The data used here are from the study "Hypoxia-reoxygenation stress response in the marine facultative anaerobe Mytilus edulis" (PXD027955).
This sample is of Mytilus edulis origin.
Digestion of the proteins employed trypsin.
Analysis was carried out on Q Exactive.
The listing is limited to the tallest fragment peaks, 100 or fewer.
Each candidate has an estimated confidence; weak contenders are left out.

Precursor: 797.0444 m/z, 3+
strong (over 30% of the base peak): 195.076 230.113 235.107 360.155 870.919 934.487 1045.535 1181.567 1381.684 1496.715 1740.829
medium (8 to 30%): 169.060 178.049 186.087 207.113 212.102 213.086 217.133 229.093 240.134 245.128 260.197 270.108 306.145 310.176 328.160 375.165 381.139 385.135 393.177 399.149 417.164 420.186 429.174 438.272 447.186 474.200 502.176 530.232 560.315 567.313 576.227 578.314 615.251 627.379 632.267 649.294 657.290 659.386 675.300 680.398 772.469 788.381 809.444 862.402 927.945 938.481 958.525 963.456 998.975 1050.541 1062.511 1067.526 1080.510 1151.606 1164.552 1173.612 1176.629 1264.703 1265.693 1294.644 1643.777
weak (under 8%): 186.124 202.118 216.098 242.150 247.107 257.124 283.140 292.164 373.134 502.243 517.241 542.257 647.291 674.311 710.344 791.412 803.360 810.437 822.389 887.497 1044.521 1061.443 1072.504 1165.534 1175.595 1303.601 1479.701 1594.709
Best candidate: TQYAANPFDSINEEEIEKYK
Estimated confidence: almost certain, 99%
Modifications: none | Elemental formula: C106H157N25O38 | Calculated monoisotopic mass: 2388.1121 Da | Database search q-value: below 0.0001 | Protein: ADD (MEDL_12448, A0A8S3QPR8)
Fragment matches:
186.087 → AN internal
202.118 → a2
207.113 → YA-28 internal
212.102 → b2-18
213.086 → b2-17
217.133 → PF-28 internal
230.113 → b2
235.107 → YA internal
245.128 → PF internal
257.124 → AAN internal
283.140 → ANP internal
292.164 → y2-18
306.145 → YAA internal
310.176 → y2
360.155 → PFD internal
373.134 → NEE internal
375.165 → b3-18
393.177 → b3
420.186 → YAAN internal
438.272 → y3
447.186 → b4-17
474.200 → NPFD internal
502.176 → NEEE internal
517.241 → b5-18
567.313 → y4
632.267 → b6-17
649.294 → b6
674.311 → PFDSIN internal
680.398 → y5
809.444 → y6
822.389 → y13^2+
862.402 → y14-17^2+
870.919 → y14^2+
927.945 → y15^2+
938.481 → y7
963.456 → y16^2+
998.975 → y17^2+
1067.526 → y8
1080.510 → y18^2+
1164.552 → y9-17
1181.567 → y9
1294.644 → y10
1381.684 → y11
1496.715 → y12
1643.777 → y13
1740.829 → y14